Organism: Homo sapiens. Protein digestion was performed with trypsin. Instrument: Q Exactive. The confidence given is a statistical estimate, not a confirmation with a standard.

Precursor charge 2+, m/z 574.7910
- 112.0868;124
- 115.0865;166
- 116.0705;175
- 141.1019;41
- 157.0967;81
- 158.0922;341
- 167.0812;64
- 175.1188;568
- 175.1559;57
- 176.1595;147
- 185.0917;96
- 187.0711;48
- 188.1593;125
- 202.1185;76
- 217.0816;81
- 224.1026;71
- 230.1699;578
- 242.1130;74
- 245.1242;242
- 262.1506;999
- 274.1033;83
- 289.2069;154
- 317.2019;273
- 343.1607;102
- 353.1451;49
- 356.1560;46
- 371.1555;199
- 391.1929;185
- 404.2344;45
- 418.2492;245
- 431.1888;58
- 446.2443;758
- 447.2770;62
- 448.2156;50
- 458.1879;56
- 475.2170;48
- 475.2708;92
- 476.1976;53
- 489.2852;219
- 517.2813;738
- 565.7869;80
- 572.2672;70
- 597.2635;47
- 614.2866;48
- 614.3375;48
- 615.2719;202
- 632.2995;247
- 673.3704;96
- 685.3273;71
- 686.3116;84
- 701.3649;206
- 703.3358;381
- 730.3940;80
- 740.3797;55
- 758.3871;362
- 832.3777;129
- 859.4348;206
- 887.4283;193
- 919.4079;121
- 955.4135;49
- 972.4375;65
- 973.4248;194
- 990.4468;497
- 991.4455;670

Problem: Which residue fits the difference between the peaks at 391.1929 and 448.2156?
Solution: A difference of 57.0227 is observed; it matches glycine (G), residue mass 57.0215.

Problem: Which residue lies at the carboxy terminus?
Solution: Arginine, written R.

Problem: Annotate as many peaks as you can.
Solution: 175.1188 [y1+]; 262.1506 [y2+]; 391.1929 [y3+]; 448.2156 [y4+]; 632.2995 [y6+]; 703.3358 [y7+]; 832.3777 [y8+]; 317.2019 [b1+]; 446.2443 [b2+]; 517.2813 [b3+]; 614.3375 [b4+]; 701.3649 [b5+]; 758.3871 [b6+]; 887.4283 [b7+]; 158.0922 [y1-NH3+]; 245.1242 [y2-NH3+]; 431.1888 [y4-NH3+]; 614.2866 [y6-H2O+]; 615.2719 [y6-NH3+]; 685.3273 [y7-H2O+]; 686.3116 [y7-NH3+]; 740.3797 [b6-H2O+]; 289.2069 [a1+]; 418.2492 [a2+]; 489.2852 [a3+]; 673.3704 [a5+]; 730.3940 [a6+]; 859.4348 [a7+]; 565.7869 [prec-H2O++]; 157.0967 [internal PS-CO]; 167.0812 [internal PS-H2O]; 185.0917 [internal PS]; 187.0711 [internal GE]; 217.0816 [internal ES]; 224.1026 [internal PSG-H2O]; 242.1130 [internal PSG]; 274.1033 [internal SGE]; 371.1555 [internal PSGE]; 458.1879 [internal PSGES]; 112.0868 [imm. R-NH3]; 230.1699 [tag ion]

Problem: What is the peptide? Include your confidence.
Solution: (tmt)-SEAPSGESR (0.99)

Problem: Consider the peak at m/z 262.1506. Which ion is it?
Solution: m/z 262.1506 is labelled y2+, which refers to the last 2 residues (SR), charge 1+.